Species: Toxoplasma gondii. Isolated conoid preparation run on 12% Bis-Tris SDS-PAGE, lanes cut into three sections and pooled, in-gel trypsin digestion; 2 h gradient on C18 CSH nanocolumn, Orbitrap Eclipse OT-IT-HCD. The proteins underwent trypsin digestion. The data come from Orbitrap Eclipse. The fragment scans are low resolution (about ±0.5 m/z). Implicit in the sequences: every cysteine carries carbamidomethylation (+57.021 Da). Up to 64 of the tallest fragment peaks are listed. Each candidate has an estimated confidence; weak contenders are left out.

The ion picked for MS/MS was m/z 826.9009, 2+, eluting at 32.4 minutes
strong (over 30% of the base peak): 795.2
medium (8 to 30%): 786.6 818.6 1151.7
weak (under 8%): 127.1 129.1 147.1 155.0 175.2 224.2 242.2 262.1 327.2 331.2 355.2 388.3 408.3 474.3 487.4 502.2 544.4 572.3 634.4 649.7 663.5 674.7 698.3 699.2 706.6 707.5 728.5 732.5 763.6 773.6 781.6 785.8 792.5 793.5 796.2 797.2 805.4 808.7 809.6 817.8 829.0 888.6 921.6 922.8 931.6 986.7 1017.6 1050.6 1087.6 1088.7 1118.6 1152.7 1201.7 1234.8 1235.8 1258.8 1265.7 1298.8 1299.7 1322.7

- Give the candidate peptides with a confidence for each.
  1. GPSLFTEETM[Oxidation]GPSKR (confident)

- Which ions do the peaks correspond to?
  1151.7 [y10], 1298.8 [y11], 242.2 [b3], 224.2 [b3-18], 921.6 [y8], 1050.6 [y9], 1299.7 [y11 iso1], 544.4 [y5], 175.2 [y1], 706.6 [y12^2+], 1322.7 [a13], 792.5 [y7], 487.4 [y4], 1152.7 [y10 iso1], 732.5 [b7], 355.2 [b4]